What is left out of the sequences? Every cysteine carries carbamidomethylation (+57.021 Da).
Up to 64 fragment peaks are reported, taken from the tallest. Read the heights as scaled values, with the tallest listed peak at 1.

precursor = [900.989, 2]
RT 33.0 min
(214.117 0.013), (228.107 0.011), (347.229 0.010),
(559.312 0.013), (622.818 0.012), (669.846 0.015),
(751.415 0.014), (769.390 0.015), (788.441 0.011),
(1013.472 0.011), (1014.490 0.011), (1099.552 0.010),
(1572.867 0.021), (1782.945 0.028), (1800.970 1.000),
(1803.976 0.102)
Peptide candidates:
#1 VEDREVGVEIATGVTVK (possible, 60%)
Neutral mass: 1799.963 Da
Fragment ions: y_3 +TVK (347.229), y_15 (1572.867), b_9 (1013.472), b_15-H2O^2 (769.390), p (1800.970)

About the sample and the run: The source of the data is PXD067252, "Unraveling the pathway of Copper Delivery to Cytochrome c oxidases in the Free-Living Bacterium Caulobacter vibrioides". The sample is from Caulobacter vibrioides NA1000. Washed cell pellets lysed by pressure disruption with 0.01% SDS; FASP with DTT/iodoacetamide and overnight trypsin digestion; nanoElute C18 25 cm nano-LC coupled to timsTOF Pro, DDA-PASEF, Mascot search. Sample details: strain: NA1000; material: whole cells. Protein cleavage by trypsin. MS instrument: timsTOF Pro.